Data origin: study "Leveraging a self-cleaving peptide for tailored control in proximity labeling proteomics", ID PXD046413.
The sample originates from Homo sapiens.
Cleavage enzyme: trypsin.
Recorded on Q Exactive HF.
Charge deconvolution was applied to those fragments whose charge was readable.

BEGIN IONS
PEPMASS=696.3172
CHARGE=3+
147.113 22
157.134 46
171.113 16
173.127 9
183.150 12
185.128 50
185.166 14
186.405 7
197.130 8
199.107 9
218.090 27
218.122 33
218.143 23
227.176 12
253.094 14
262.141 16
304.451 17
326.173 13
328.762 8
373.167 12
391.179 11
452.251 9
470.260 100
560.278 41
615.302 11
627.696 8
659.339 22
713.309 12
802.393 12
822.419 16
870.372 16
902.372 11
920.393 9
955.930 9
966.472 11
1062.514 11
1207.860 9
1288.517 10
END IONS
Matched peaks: 185.128 (b2+) | 157.134 (a2+) | 147.113 (y1+) | 262.141 (y2+) | 802.393 (y7-CH4SO+) | 713.309 (y12++) | 373.167 (y3-H2O+) | 902.372 (y15++) | 615.302 (y5-NH3+) | 391.179 (y3+) | 1288.517 (y11+)
Top hit: IAVTYNHDGSYSM[+15.9949]QIEDK 90%
Modified residues: oxidation on M13
Elemental formula: C89H135N23O33S
Error: -0.7 ppm
Matched intensity: 31%
Bonds covered: 7 of 17
Taxon: Homo sapiens
Cleavage: one end was not made by the enzyme